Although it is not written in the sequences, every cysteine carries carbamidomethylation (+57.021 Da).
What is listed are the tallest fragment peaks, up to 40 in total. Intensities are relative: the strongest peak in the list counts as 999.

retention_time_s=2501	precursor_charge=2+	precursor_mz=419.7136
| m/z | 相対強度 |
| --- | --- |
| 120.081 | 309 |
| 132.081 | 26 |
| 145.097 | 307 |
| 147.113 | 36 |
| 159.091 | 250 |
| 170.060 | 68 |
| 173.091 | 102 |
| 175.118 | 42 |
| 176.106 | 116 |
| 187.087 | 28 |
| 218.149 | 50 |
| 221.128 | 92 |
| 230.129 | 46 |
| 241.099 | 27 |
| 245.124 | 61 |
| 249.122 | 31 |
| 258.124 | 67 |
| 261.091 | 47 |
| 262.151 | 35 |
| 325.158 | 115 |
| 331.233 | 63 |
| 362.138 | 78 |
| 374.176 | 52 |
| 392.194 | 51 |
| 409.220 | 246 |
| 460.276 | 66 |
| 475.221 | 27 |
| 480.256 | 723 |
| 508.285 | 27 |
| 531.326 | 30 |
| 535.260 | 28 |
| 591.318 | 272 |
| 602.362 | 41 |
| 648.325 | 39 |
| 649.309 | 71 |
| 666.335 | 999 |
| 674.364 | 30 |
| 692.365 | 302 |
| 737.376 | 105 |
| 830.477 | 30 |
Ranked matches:
1. TAWAFSR (prob. 99%)
Mods: none | Monoisotopic mass: 837.4133 Da | Precursor mass error: -0.8 ppm | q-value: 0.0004 | Source protein: Lactoylglutathione lyase (Glo1, Q6P7Q4) | Location: 89-95 | Measured neutral mass: 837.413 Da | Order not fixed by the main ion series: none
Annotated peaks:
| m/z | ion |
|---|---|
| 175.118 | y1 |
| 262.151 | y2 |
| 409.220 | y3 |
| 480.256 | y4 |
| 666.335 | y5 |
| 737.376 | y6 |
| 173.091 | b2 |
| 245.124 | y2-NH3 |
| 392.194 | y3-NH3 |
| 648.325 | y5-H2O |
| 649.309 | y5-NH3 |
| 325.158 | y5-NH3(2+) |
| 145.097 | a2 |
| 230.129 | internal-AW-CO |
| 258.124 | internal-AW |
| 120.081 | imm F |
| 159.091 | imm W |

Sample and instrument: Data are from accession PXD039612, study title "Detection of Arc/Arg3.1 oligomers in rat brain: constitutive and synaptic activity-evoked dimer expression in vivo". Organism: Rattus norvegicus. Protease for the digest: trypsin. Setup: Orbitrap Exploris 480, HCD.